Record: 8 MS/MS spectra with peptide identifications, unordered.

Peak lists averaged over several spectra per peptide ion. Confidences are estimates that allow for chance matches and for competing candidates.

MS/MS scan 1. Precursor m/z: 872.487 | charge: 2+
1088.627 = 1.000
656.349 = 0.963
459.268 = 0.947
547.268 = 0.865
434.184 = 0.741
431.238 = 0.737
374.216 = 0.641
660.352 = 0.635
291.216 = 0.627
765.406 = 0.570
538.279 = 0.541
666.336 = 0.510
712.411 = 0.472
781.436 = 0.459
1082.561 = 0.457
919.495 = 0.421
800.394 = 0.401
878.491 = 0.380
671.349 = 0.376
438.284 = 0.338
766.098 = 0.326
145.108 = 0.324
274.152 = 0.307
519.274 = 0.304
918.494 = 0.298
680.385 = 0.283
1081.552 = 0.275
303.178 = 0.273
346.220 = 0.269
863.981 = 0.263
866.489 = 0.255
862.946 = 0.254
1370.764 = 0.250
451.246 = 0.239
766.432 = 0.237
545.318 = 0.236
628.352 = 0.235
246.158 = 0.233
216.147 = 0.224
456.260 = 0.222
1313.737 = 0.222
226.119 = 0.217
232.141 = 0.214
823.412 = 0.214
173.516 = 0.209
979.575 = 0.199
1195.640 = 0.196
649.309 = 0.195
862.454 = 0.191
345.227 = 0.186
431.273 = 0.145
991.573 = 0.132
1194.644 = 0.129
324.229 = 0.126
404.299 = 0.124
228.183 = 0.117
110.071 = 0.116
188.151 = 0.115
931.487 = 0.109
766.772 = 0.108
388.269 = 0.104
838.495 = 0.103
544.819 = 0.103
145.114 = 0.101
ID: [iTRAQ4plex]-ASAGPQPLLVQSC[Carbamidomethyl]K[iTRAQ4plex] (prob. 99%)
PTMs: an iTRAQ 4-plex tag on the N-terminus, carbamidomethylation on C13 and an iTRAQ 4-plex tag on K14 | Formula: C70[13C]6H130N20[15N]2O22S | Cleavages seen: 12 of 13
What each peak is:
- y1 +K[iTRAQ4plex], 291.22
- y2 +C[Carbamidomethyl], 451.25
- y3 +S, 538.28
- y4 +Q, 666.34
- y5 +V, 765.41
- y6 +L, 878.49
- y7 +L, 991.57
- y8 +P, 1088.63
- y8++, 544.82
- y10 +PQ, 1313.74
- y11 +G, 1370.76
- b1 +[iTRAQ4plex]-A, 216.15
- b2 +S, 303.18
- b3 +A, 374.22
- b4 +G, 431.24
- b6 +PQ, 656.35
- b8 +PL, 866.49
- b9 +L, 979.58
- y4-NH3, 649.31
- a1, 188.15
- a3, 346.22
- a6, 628.35
- a8, 838.50
- prec-NH3++, 863.98
- internal-PQ, 226.12
- internal-PLL, 324.23
- cleaved tag, 145.11

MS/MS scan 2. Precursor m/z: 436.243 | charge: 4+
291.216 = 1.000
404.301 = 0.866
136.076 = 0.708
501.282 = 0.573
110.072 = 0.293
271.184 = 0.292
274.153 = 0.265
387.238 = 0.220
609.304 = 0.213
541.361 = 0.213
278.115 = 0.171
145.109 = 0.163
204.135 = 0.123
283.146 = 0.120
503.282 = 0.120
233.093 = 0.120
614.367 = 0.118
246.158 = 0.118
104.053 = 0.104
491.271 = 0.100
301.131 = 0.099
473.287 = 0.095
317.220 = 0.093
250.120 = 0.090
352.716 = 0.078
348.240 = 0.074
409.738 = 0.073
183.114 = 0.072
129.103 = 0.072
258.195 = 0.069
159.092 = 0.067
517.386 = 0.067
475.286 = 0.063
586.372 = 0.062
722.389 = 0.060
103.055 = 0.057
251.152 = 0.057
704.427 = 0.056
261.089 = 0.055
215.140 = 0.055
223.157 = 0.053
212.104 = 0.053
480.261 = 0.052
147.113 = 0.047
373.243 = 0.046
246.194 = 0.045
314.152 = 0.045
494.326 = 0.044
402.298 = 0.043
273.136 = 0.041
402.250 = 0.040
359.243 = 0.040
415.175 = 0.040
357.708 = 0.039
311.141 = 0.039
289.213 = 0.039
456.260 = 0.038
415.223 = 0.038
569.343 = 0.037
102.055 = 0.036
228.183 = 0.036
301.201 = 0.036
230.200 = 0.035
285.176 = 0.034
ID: [iTRAQ4plex]-ELNLFYNYHLK[iTRAQ4plex] (prob. 99%)
PTMs: an iTRAQ 4-plex tag on the N-terminus and an iTRAQ 4-plex tag on K11 | Formula: C78[13C]6H124N18[15N]2O20 | Cleavages seen: 10 of 10
What each peak is:
- y1 +K[iTRAQ4plex], 291.22
- y2 +L, 404.30
- y3 +H, 541.36
- y3++, 271.18
- y4 +Y, 704.43
- y4++, 352.72
- y5++ +N, 409.74
- y6++ +Y, 491.27
- b1 +[iTRAQ4plex]-E, 274.15
- b2 +L, 387.24
- b3 +N, 501.28
- b4 +L, 614.37
- a1, 246.16
- a2, 359.24
- a3, 473.29
- a4, 586.37
- internal-HL-CO, 223.16
- internal-YN-CO, 250.12
- internal-HL, 251.15
- internal-YH-CO, 273.14
- internal-YN, 278.12
- internal-FY-CO, 283.15
- internal-YH, 301.13
- internal-FY, 311.14
- internal-NYH, 415.18
- imm(E), 102.06
- imm(H), 110.07
- imm(Y), 136.08
- cleaved tag, 145.11

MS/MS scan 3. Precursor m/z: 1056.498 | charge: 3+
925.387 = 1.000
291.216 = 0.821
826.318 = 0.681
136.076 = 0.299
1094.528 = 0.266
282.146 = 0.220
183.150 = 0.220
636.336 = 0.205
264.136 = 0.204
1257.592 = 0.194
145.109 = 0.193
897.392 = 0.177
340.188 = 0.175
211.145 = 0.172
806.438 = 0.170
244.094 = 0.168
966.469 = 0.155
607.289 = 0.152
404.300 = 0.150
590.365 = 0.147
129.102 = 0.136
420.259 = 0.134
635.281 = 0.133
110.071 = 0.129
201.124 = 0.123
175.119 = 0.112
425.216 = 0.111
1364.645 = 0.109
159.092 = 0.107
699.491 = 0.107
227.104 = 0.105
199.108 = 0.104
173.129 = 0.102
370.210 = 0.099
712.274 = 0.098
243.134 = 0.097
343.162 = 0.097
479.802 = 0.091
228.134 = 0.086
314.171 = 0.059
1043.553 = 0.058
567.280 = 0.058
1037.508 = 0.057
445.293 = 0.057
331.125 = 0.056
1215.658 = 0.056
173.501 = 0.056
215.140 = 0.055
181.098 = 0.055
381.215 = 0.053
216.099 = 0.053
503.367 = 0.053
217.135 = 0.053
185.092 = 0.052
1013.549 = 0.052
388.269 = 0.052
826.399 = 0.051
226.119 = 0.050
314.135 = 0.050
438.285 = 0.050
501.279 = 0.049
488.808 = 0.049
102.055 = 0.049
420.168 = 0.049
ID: [iTRAQ4plex]-C[Carbamidomethyl]DYENVPTTVFTPLEYGAC[Carbamidomethyl]GLSEEK[iTRAQ4plex] (prob. 99%)
PTMs: an iTRAQ 4-plex tag on the N-terminus, carbamidomethylation on C1, carbamidomethylation on C19 and an iTRAQ 4-plex tag on K25 | Formula: C133[13C]6H211N31[15N]2O47S2 | Cleavages seen: 12 of 24
What each peak is:
- y1 +K[iTRAQ4plex], 291.22
- y2 +E, 420.26
- y4 +SE, 636.34
- y6 +GL, 806.44
- y7 +C[Carbamidomethyl], 966.47
- y8 +A, 1037.51
- y9 +G, 1094.53
- y10 +Y, 1257.59
- b2 +[iTRAQ4plex]-C[Carbamidomethyl]D, 420.17
- b4 +YE, 712.27
- b5 +N, 826.32
- b6 +V, 925.39
- a6, 897.39
- internal-TV-CO, 173.13
- internal-PT-H2O, 181.10
- internal-PL-CO, 183.15
- internal-PT, 199.11
- internal-TV, 201.12
- internal-PL, 211.15
- internal-LE-CO, 215.14
- internal-EN-CO, 216.10
- internal-LE, 243.13
- internal-EN, 244.09
- internal-PLE, 340.19
- internal-ENV, 343.16
- imm(E), 102.06
- imm(Y), 136.08
- cleaved tag, 145.11

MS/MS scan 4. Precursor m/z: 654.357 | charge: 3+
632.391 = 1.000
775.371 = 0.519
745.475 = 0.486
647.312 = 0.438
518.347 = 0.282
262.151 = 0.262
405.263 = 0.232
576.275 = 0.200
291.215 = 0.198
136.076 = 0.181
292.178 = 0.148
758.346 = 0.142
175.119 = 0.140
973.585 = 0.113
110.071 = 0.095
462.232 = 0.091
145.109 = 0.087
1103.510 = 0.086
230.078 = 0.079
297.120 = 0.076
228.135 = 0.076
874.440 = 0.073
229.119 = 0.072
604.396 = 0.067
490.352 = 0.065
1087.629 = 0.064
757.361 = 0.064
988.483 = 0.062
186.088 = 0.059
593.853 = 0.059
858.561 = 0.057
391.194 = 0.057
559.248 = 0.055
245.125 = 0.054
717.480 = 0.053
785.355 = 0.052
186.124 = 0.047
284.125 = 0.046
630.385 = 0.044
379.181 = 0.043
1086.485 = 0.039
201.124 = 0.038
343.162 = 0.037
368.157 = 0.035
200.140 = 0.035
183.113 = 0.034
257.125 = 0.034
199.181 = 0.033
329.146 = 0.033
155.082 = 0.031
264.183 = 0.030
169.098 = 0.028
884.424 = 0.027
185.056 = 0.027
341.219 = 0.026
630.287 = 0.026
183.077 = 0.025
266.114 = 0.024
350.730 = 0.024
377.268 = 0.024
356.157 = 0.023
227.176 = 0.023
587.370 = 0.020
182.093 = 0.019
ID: [iTRAQ4plex]-FLLNILDNVQANAESR (prob. 99%)
PTMs: an iTRAQ 4-plex tag on the N-terminus | Formula: C83[13C]3H141N24[15N]O27 | Cleavages seen: 15 of 15
What each peak is:
- y1 +R, 175.12
- y2 +S, 262.15
- y3 +E, 391.19
- y4 +A, 462.23
- y5 +N, 576.28
- y6 +A, 647.31
- y7 +Q, 775.37
- y8 +V, 874.44
- y9 +N, 988.48
- y10 +D, 1103.51
- b1 +[iTRAQ4plex]-F, 292.18
- b2 +L, 405.26
- b3 +L, 518.35
- b4 +N, 632.39
- b5 +I, 745.48
- b6 +L, 858.56
- b7 +D, 973.59
- b8 +N, 1087.63
- y2-NH3, 245.13
- y5-NH3, 559.25
- y6-NH3, 630.29
- y7-H2O, 757.36
- y7-NH3, 758.35
- y7-H2O++, 379.18
- y10-NH3, 1086.49
- a1, 264.18
- a2, 377.27
- a3, 490.35
- a4, 604.40
- a5, 717.48
- internal-AN, 186.09
- internal-LL-CO, 199.18
- internal-LN-CO, 200.14
- internal-LD-CO, 201.12
- internal-LL, 227.18
- internal-LN, 228.14
- internal-LD, 229.12
- internal-DN, 230.08
- internal-ANA, 257.13
- internal-DNV, 329.15
- internal-LLN, 341.22
- internal-LDN, 343.16
- cleaved tag, 145.11

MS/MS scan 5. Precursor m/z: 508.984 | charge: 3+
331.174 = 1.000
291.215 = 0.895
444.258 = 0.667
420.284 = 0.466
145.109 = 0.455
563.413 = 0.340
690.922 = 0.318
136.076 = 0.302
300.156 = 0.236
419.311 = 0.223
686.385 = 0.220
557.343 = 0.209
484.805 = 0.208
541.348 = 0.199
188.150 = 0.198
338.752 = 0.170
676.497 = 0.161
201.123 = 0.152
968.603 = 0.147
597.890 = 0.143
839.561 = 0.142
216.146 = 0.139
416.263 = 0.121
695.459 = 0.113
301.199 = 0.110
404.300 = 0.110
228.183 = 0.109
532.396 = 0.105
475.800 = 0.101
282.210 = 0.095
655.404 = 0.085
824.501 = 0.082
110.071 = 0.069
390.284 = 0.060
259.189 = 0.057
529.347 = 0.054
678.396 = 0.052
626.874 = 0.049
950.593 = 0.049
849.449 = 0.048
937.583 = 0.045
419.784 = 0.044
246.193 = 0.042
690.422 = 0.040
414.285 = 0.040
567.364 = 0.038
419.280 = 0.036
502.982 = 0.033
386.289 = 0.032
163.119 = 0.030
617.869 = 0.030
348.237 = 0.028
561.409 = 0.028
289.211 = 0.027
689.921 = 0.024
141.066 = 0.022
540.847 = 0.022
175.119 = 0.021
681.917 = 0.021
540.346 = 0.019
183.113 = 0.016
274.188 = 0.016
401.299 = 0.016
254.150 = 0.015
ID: [iTRAQ4plex]-ADLIEYLK[iTRAQ4plex]K[iTRAQ4plex] (prob. 99%)
PTMs: an iTRAQ 4-plex tag on the N-terminus, an iTRAQ 4-plex tag on K8 and an iTRAQ 4-plex tag on K9 | Formula: C63[13C]9H121N14[15N]3O18 | Cleavages seen: 8 of 8
What each peak is:
- y1 +K[iTRAQ4plex], 291.22
- y2 +K[iTRAQ4plex], 563.41
- y2++, 282.21
- y3 +L, 676.50
- y3++, 338.75
- y4 +Y, 839.56
- y4++, 420.28
- y5 +E, 968.60
- y5++, 484.81
- y6++ +I, 541.35
- y7++ +L, 597.89
- y8++ +D, 655.40
- b1 +[iTRAQ4plex]-A, 216.15
- b2 +D, 331.17
- b3 +L, 444.26
- b4 +I, 557.34
- b5 +E, 686.39
- b6 +Y, 849.45
- b8++ +LK[iTRAQ4plex], 617.87
- y1-NH3, 274.19
- y5-H2O, 950.59
- y5-H2O++, 475.80
- a1, 188.15
- a3, 416.26
- a4, 529.35
- prec-H2O+++, 502.98
- internal-LK[iTRAQ4plex], 386.29
- internal-EYLK[iTRAQ4plex], 678.40
- imm(Y), 136.08
- cleaved tag, 145.11

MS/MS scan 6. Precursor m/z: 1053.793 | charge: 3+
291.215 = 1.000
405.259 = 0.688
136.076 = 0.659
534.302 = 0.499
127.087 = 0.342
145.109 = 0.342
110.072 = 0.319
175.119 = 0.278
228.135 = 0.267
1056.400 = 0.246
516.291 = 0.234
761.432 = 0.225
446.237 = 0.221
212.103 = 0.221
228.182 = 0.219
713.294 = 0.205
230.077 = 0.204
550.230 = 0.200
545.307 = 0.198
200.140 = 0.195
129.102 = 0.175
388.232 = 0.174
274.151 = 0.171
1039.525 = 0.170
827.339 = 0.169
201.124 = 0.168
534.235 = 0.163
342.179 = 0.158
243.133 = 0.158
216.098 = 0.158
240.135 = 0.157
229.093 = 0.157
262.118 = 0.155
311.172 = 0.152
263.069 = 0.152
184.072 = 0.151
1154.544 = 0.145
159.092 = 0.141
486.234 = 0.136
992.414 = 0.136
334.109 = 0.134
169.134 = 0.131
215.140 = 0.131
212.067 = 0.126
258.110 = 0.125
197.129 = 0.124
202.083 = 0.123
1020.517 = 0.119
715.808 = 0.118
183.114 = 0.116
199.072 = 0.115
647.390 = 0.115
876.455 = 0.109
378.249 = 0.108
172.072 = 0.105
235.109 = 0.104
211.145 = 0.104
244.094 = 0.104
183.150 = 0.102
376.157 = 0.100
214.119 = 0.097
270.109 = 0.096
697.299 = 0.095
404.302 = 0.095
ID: [iTRAQ4plex]-EM[Oxidation]EYNNDFNLM[Oxidation]DALEDYDNIENK[iTRAQ4plex] (prob. 99%)
PTMs: an iTRAQ 4-plex tag on the N-terminus, oxidation on M2, oxidation on M11 and an iTRAQ 4-plex tag on K23 | Formula: C128[13C]6H199N31[15N]2O51S2 | Cleavages seen: 13 of 22
What each peak is:
- y1 +K[iTRAQ4plex], 291.22
- y2 +N, 405.26
- y3 +E, 534.30
- y4 +I, 647.39
- y5 +N, 761.43
- y6 +D, 876.46
- y7 +Y, 1039.53
- y8 +D, 1154.54
- b1 +[iTRAQ4plex]-E, 274.15
- b3 +M[Oxidation]E, 550.23
- b4 +Y, 713.29
- b5 +N, 827.34
- b7 +ND, 1056.40
- y2-NH3, 388.23
- y3-H2O, 516.29
- b3-CH4SO, 486.23
- b7-CH4SO, 992.41
- internal-M[Oxidation]DA, 334.11
- internal-LM[Oxidation]D, 376.16
- imm(Y), 136.08
- cleaved tag, 145.11

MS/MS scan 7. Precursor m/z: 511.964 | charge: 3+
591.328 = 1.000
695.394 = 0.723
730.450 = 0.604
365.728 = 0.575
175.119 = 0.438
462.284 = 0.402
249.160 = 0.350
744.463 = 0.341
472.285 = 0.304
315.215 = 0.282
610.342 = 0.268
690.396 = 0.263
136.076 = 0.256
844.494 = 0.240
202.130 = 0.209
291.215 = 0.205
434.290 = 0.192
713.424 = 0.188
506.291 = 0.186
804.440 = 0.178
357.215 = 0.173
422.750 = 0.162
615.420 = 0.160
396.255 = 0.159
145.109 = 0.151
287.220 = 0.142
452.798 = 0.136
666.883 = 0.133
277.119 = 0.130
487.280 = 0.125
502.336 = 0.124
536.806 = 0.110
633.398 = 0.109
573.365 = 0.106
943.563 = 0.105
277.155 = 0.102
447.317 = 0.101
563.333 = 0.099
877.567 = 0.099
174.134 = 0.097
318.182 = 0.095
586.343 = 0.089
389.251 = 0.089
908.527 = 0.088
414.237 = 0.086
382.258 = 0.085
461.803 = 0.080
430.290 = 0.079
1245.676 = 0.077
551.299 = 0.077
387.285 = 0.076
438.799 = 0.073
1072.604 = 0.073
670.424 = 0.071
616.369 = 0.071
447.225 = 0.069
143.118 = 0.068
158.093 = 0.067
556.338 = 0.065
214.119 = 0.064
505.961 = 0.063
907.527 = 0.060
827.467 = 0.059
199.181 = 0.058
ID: [iTRAQ4plex]-GLFEVNPWK[iTRAQ4plex]R (prob. 99%)
PTMs: an iTRAQ 4-plex tag on the N-terminus and an iTRAQ 4-plex tag on K9 | Formula: C67[13C]6H112N18[15N]2O16 | Cleavages seen: 9 of 9
What each peak is:
- y1 +R, 175.12
- y2 +K[iTRAQ4plex], 447.32
- y3 +W, 633.40
- y4 +P, 730.45
- y4++, 365.73
- y5 +N, 844.49
- y5++, 422.75
- y6 +V, 943.56
- y6++, 472.29
- y7 +E, 1072.60
- y7++, 536.81
- y8++ +F, 610.34
- y9++ +L, 666.88
- b1 +[iTRAQ4plex]-G, 202.13
- b2 +L, 315.22
- b3 +F, 462.28
- b4 +E, 591.33
- b5 +V, 690.40
- b6 +N, 804.44
- y1-NH3, 158.09
- y2-NH3, 430.29
- y3-NH3, 616.37
- y4-NH3, 713.42
- y4-NH3++, 357.22
- y5-NH3, 827.47
- y5-NH3++, 414.24
- a1, 174.13
- a2, 287.22
- a3, 434.29
- a4, 563.33
- prec-H2O+++, 505.96
- prec-NH3+++, 506.29
- internal-VN, 214.12
- internal-FE, 277.12
- internal-PWK[iTRAQ4plex], 556.34
- cleaved tag, 145.11

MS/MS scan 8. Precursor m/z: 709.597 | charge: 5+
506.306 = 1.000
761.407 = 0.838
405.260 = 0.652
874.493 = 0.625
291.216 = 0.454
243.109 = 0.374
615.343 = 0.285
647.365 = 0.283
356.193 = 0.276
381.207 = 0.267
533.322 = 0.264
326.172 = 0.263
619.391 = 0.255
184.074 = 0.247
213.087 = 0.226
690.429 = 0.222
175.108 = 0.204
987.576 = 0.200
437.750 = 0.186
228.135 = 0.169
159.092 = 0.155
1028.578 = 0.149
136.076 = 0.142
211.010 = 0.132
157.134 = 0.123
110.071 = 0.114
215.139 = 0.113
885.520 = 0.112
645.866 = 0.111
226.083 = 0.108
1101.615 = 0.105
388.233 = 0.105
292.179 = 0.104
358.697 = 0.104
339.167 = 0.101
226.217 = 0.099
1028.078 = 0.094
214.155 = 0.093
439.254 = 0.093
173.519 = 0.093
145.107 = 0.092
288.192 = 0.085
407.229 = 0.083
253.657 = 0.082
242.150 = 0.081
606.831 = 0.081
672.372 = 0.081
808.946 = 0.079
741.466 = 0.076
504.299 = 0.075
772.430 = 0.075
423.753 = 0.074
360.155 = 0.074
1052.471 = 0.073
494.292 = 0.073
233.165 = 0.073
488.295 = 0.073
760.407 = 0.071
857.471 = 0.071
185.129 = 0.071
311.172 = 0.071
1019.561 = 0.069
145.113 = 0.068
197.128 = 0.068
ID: [iTRAQ4plex]-FIQNNILNQIFPDLIFNLHNTSIAITNK[iTRAQ4plex] (prob. 99%)
PTMs: an iTRAQ 4-plex tag on the N-terminus and an iTRAQ 4-plex tag on K28 | Formula: C158[13C]6H259N41[15N]2O44 | Cleavages seen: 15 of 27
What each peak is:
- y1 +K[iTRAQ4plex], 291.22
- y3 +TN, 506.31
- y3++, 253.66
- y4 +I, 619.39
- y5 +A, 690.43
- y13++, 808.95
- y17++, 1028.08
- y19+++ +IF, 772.43
- b1 +[iTRAQ4plex]-F, 292.18
- b2 +I, 405.26
- b3 +Q, 533.32
- b4 +N, 647.37
- b5 +N, 761.41
- b6 +I, 874.49
- b7 +L, 987.58
- b8 +N, 1101.62
- y2-NH3, 388.23
- y3-H2O, 488.30
- y17-NH3++, 1019.56
- b6-NH3, 857.47
- internal-IA-CO, 157.13
- internal-IA, 185.13
- internal-IT-H2O, 197.13
- internal-PD, 213.09
- internal-IQ-CO, 214.16
- internal-IT, 215.14
- internal-NI, 228.14
- internal-IQ, 242.15
- internal-QN, 243.11
- internal-PDL, 326.17
- internal-IQN, 356.19
- internal-FPD, 360.16
- internal-PDLI, 439.25
- imm(H), 110.07
- cleaved tag, 145.11
- y17++ M+1, 1028.58

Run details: Organism of origin: Plasmodium falciparum. For these spectra the fragmentation method was HCD.